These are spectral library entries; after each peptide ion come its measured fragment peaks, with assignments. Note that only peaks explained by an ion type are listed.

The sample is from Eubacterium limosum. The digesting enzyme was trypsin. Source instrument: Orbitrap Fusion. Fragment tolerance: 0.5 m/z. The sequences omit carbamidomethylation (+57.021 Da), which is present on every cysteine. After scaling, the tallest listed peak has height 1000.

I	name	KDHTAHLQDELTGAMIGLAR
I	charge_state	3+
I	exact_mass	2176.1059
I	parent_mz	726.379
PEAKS
529.36/180 [y5]
660.57/581 [y6]
661.51/250 [y6 M+1]
695.63/1000 [b12^2]
731.47/136 [y7]
788.55/372 [y8]
789.48/214 [y8 M+1]
889.50/499 [y9]
890.38/207 [y9 M+1]
Estimated confidence: 0.99

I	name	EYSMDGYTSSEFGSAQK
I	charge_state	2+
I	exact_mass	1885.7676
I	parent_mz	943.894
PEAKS
346.14/98 [y3]
362.10/86 [b3-18]
433.19/52 [y4]
490.19/254 [y5]
491.26/91 [y5 M+1]
493.06/50 [b4-18]
619.24/59 [y6-18]
626.05/132 [b5]
637.34/337 [y6]
638.28/71 [y6 M+1]
665.21/235 [b6-18]
666.23/67 [b6-18 M+1]
754.50/146 [y14^2]
766.33/248 [y7]
789.06/132 [y15-18^2]
797.72/179 [y15^2]
828.23/274 [b7-18]
829.25/67 [b7-18 M+1]
846.33/73 [b7]
853.45/396 [y8]
854.45/110 [y8 M+1]
879.38/50 [y16^2]
922.47/110 [y9-18]
923.37/142 [y9-17]
929.29/142 [b8-18]
930.27/54 [b8-18 M+1]
934.73/315 [prec-18^2]
1016.34/93 [b9-18]
1034.22/62 [b9]
1041.40/1000 [y10]
1042.36/289 [y10 M+1]
1204.43/193 [y11]
1205.51/77 [y11 M+1]
1232.42/105 [b11-18]
1250.53/65 [b11]
1251.41/63 [b11 M+1]
1261.56/490 [y12]
1262.58/243 [y12 M+1]
1376.53/380 [y13]
1377.49/231 [y13 M+1]
1379.45/93 [b12-18]
1397.43/94 [b12]
1398.47/69 [b12 M+1]
1436.46/54 [b13-18]
1541.58/53 [b14]
1595.54/66 [b15-17]
Estimated confidence: 0.99